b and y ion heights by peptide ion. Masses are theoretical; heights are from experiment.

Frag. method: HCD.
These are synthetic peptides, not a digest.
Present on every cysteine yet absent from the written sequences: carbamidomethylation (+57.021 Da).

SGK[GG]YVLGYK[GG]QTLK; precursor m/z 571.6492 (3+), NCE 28
145.061   0.08 <b2>; 147.113   0.27 <y1>; 260.197   0.09 <y2>; 325.169   0.02 <b5++>; 361.245   0.14 <y3>; 366.224   0.13 <y5++>;
381.711   0.04 <b6++>; 387.199   0.27 <b3>; 447.756   0.33 <y6++>; 476.267   0.53 <y7++>; 489.303   0.29 <y4>; 532.809   0.50 <y8++>;
550.262   0.19 <b4>; 582.343   0.10 <y9++>; 649.330   0.67 <b5>; 663.874   0.15 <y10++>; 731.441   0.49 <y5>; 762.414   0.29 <b6>;
783.917   0.03 <b12++>; 784.943   0.14 <y11++>; 813.454   0.10 <y12++>; 819.436   0.20 <b7>; 894.504   0.28 <y6>; 951.526   1.00 <y7>;
982.499   0.08 <b8>; 1064.610   0.26 <y8>

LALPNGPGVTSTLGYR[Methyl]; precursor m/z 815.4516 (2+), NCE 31
185.128   0.19 <b2>; 189.135   0.04 <y1>; 298.213   0.05 <b3>; 409.219   0.06 <y3>; 532.790   0.09 <y10++>; 561.301   0.12 <y11++>;
566.330   0.01 <b6>; 618.323   0.04 <y12++>; 666.849   1.00 <y13++>; 710.383   0.13 <y6>; 723.391   0.29 <y14++>; 811.431   0.50 <y7>;
910.499   0.07 <y8>; 967.521   0.07 <y9>; 1064.573   0.35 <y10>; 1121.595   0.31 <y11>; 1235.638   0.13 <y12>; 1332.691   0.32 <y13>

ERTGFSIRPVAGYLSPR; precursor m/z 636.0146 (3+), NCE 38
175.119   0.12 <y1>; 272.172   0.07 <y2>; 286.151   0.06 <b2>; 359.204   0.05 <y3>; 387.199   0.02 <b3>; 472.288   0.05 <y4>;
474.257   0.13 <b8++>; 480.269   0.02 <y9++>; 558.320   0.05 <y10++>; 572.317   0.02 <b10++>; 591.289   0.05 <b5>; 614.862   0.03 <y11++>;
635.351   0.05 <y5>; 636.346   1.00 <b12++>; 658.378   0.10 <y12++>; 678.321   0.13 <b6>; 692.373   0.13 <y6>; 717.878   0.12 <b13++>;
731.912   0.06 <y13++>; 760.423   0.31 <y14++>; 763.410   0.27 <y7>; 774.420   0.08 <b14++>; 791.405   0.04 <b7>; 810.946   0.25 <y15++>;
817.936   0.07 <b15++>; 862.478   0.05 <y8>; 959.531   0.35 <y9>

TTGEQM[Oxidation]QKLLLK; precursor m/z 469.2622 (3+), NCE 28
147.113   0.10 <y1>; 203.103   0.17 <b2>; 260.197   0.08 <y2>; 373.281   0.04 <y3>; 445.281   0.02 <y7++>; 486.365   0.04 <y4>;
509.310   0.08 <y8++>; 573.831   0.06 <y9++>; 602.342   1.00 <y10++>; 614.460   0.02 <y5>; 652.866   0.31 <y11++>; 742.519   0.02 <y6>;
889.554   0.02 <y7>

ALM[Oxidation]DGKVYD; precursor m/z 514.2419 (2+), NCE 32
134.045   0.35 <y1>; 185.128   0.72 <b2>; 297.108   0.52 <y2>; 332.164   0.23 <b3>; 396.177   0.04 <y3>; 422.181   0.31 <y7++>;
478.723   0.21 <y8++>; 504.212   0.07 <b5>; 524.271   0.10 <y4>; 581.293   0.38 <y5>; 632.307   0.16 <b6>; 696.320   0.63 <y6>;
731.376   0.42 <b7>; 843.355   1.00 <y7>; 894.439   0.04 <b8>; 956.439   0.02 <y8>

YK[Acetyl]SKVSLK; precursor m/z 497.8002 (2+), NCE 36
147.113   1.00 <y1>; 260.197   0.13 <y2>; 334.176   0.39 <b2>; 347.229   0.36 <y3>; 416.269   0.14 <y7++>; 421.208   0.12 <b3>;
446.297   0.16 <y4>; 574.392   0.05 <y5>; 648.372   0.09 <b5>; 661.424   0.63 <y6>; 735.404   0.09 <b6>; 831.530   0.23 <y7>

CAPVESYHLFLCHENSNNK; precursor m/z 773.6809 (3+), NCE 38
147.113   0.18 <y1>; 232.075   1.00 <b2>; 261.156   0.39 <y2>; 329.128   0.26 <b3>; 375.199   0.21 <y3>; 421.691   0.05 <y7++>;
462.231   0.30 <y4>; 558.249   0.32 <y9++>; 576.274   0.55 <y5>; 705.316   0.30 <y6>; 756.854   0.25 <y12++>; 807.334   0.07 <b7>;
842.375   0.46 <y7>; 881.902   0.22 <y14++>; 946.423   0.26 <y15++>; 995.957   0.09 <y16++>; 1002.406   0.52 <y8>; 1044.484   0.06 <y17++>;
1115.490   0.43 <y9>; 1262.558   0.53 <y10>; 1375.642   0.29 <y11>; 1512.701   0.15 <y12>

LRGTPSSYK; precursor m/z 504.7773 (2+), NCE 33
147.113   0.86 <y1>; 263.161   0.04 <b5++>; 270.192   0.07 <b2>; 310.176   0.34 <y2>; 397.208   0.10 <y3>; 428.262   0.16 <b4>;
581.293   0.17 <y5>; 612.346   0.24 <b6>; 699.378   1.00 <b7>; 739.362   0.14 <y7>; 862.442   0.56 <b8>

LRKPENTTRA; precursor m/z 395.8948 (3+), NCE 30
246.156   0.05 <y2>; 270.192   0.38 <b2>; 312.695   0.22 <b5++>; 347.204   0.65 <y3>; 369.716   0.12 <b6++>; 394.698   0.18 <y7++>;
398.287   0.62 <b3>; 448.251   1.00 <y4>; 458.746   0.10 <y8++>; 536.797   0.20 <y9++>; 562.294   0.92 <y5>; 624.383   0.38 <b5>;
691.337   0.20 <y6>; 738.426   0.05 <b6>; 788.390   0.08 <y7>

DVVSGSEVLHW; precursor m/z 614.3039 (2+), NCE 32
205.097   0.08 <y1>; 215.103   1.00 <b2>; 314.171   0.19 <b3>; 342.156   0.68 <y2>; 401.203   0.05 <b4>; 455.240   0.20 <y3>;
457.722   0.01 <y8++>; 507.256   0.03 <y9++>; 554.309   0.08 <y4>; 683.351   0.08 <y5>; 770.383   0.09 <y6>; 827.405   0.43 <y7>;
914.437   0.97 <y8>; 1013.505   0.35 <y9>

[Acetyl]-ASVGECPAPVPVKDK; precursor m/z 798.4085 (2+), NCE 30
147.113   0.05 <y1>; 201.087   0.16 <b2>; 262.140   0.12 <y2>; 300.155   0.33 <b3>; 357.177   0.38 <b4>; 390.235   0.19 <y3>;
391.742   0.01 <y7++>; 427.261   0.01 <y8++>; 475.787   0.03 <y9++>; 486.219   0.18 <b5>; 489.303   0.03 <y4>; 555.802   0.16 <y10++>;
586.356   1.00 <y5>; 620.324   0.02 <y11++>; 646.250   0.05 <b6>; 648.834   0.13 <y12++>; 685.424   0.03 <y6>; 698.369   0.09 <y13++>;
741.885   0.08 <y14++>; 743.303   0.01 <b7>; 782.477   0.39 <y7>; 814.340   0.01 <b8>; 853.514   0.09 <y8>; 950.567   0.73 <y9>;
1110.598   0.22 <y10>; 1239.640   0.06 <y11>; 1296.662   0.35 <y12>; 1395.730   0.02 <y13>; 1449.704   0.02 <b14>

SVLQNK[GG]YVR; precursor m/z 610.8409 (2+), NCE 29
175.119   0.34 <y1>; 187.108   0.79 <b2>; 274.187   0.15 <y2>; 300.192   0.15 <b3>; 397.219   0.02 <y5++>; 428.250   0.02 <b4>;
437.251   0.27 <y3>; 517.791   0.65 <y7++>; 567.325   0.02 <y8++>; 679.389   0.25 <y4>; 784.431   0.03 <b6>; 793.432   1.00 <y5>;
921.490   0.92 <y6>; 1034.574   0.85 <y7>

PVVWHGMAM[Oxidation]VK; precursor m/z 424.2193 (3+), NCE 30
147.113   1.00 <y1>; 197.128   0.90 <b2>; 246.181   0.17 <y2>; 310.171   0.24 <b5++>; 338.682   0.19 <b6++>; 395.191   0.97 <y7++>;
404.202   0.05 <b7++>; 439.721   0.24 <b8++>; 464.254   0.16 <y4>; 488.231   0.48 <y8++>; 537.765   0.31 <y9++>; 587.299   0.25 <y10++>;
595.294   0.13 <y5>; 652.316   0.79 <y6>; 789.375   0.44 <y7>; 878.434   0.06 <b8>; 975.454   0.07 <y8>

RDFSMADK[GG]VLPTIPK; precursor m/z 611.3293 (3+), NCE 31
147.113   0.10 <y1>; 244.166   1.00 <y2>; 272.135   0.03 <b2>; 278.179   0.04 <y5++>; 334.721   0.02 <y6++>; 357.250   0.06 <y3>;
419.204   0.04 <b3>; 458.297   0.04 <y4>; 505.324   0.09 <y8++>; 506.236   0.12 <b4>; 533.243   0.16 <b8++>; 555.350   0.67 <y5>;
562.837   0.04 <y9++>; 582.777   0.11 <b9++>; 598.356   0.02 <y10++>; 637.276   0.33 <b5>; 639.319   0.10 <b10++>; 668.434   0.50 <y6>;
687.845   0.02 <b11++>; 708.313   0.39 <b6>; 738.369   0.11 <b12++>; 767.503   0.31 <y7>; 780.926   0.03 <y13++>; 794.911   0.07 <b13++>;
823.340   0.42 <b7>; 1009.640   0.02 <y8>; 1065.478   0.08 <b8>; 1124.667   0.02 <y9>; 1164.547   0.06 <b9>; 1277.631   0.07 <b10>